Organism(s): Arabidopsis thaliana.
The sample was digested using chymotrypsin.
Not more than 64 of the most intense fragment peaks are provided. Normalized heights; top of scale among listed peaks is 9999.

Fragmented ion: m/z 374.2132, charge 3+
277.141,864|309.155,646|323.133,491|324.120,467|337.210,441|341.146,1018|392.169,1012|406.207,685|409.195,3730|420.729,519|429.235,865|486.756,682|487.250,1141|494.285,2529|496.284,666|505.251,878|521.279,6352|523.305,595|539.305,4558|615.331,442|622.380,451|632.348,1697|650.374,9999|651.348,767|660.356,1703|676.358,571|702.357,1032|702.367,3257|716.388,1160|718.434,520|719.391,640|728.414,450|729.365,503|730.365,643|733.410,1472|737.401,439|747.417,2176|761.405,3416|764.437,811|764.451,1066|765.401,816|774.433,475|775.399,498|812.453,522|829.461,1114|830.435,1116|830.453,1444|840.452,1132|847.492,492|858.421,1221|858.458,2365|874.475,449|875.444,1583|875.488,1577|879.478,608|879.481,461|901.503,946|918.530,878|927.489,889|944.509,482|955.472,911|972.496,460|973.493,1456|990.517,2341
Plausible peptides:
#1 HRDIKPQNL [about even, 50%]
#2 HRDLKPQNL [about even, 50%]
Annotated peaks, assuming the first: 409.20 [b3]; 650.37 [b5]; 747.42 [b6]; 875.49 [b7]; 277.14 [b2-NH3]; 392.17 [b3-NH3]; 505.25 [b4-NH3]; 858.46 [b7-NH3]; 429.24 [b7-H2O++]; 972.50 [b8-NH3]; 486.76 [b8-NH3++]; 622.38 [a5]; 847.49 [a7]